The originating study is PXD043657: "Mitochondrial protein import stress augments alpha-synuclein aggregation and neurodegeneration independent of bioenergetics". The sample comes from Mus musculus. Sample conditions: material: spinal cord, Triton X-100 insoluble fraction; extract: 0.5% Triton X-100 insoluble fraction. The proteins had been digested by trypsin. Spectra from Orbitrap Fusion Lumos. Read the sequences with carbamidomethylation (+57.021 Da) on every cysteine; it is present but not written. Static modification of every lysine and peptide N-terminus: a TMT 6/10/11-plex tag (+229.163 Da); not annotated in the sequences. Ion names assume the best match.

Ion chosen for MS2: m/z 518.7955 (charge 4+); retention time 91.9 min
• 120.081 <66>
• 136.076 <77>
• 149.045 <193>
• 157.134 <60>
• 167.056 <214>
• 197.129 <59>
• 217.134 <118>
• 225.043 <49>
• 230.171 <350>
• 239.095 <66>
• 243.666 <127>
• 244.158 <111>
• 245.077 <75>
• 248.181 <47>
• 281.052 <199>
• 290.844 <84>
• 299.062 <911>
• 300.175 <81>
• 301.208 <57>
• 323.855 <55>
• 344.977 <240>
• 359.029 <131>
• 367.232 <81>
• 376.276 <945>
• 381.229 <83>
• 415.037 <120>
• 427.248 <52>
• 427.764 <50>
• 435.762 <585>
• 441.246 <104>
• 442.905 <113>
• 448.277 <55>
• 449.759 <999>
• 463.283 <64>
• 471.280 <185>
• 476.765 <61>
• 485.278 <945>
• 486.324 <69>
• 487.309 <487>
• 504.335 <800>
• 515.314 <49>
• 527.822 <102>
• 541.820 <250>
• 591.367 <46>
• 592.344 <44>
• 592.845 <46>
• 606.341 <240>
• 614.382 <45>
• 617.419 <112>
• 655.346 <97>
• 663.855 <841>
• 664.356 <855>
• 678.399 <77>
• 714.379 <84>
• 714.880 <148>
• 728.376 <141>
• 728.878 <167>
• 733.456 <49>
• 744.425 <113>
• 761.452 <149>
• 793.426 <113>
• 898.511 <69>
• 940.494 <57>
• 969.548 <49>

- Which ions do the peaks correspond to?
  376.276 -> y1, 504.335 -> y2, 617.419 -> y3, 515.314 -> b2, 614.382 -> b3, 761.452 -> b4, 381.229 -> b4++, 898.511 -> b5, 449.759 -> b5++, 300.175 -> b5+++, 969.548 -> b6, 485.278 -> b6++, 323.855 -> b6+++, 541.820 -> b7++, 606.341 -> b8++, 663.855 -> b9++, 442.905 -> b9+++, 728.376 -> b10++, 486.324 -> y2-H2O, 487.309 -> y2-NH3, 244.158 -> y2-NH3++, 744.425 -> b4-NH3, 441.246 -> b5-NH3++, 476.765 -> b6-NH3++, 655.346 -> b9-NH3++, 733.456 -> a4, 245.077 -> int. ED, 120.081 -> Imm-F, 230.171 -> cleaved tag, 664.356 -> b9++ isotope, 728.878 -> b10++ isotope

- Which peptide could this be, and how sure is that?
  REVFHALEDELQK (99%)

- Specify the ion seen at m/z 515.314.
  Peak m/z 515.314 -> b2: the first 2 residues (RE), charge 1+.

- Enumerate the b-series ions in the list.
  b2, b3, b4, b5, b6, b7, b8, b9 and b10.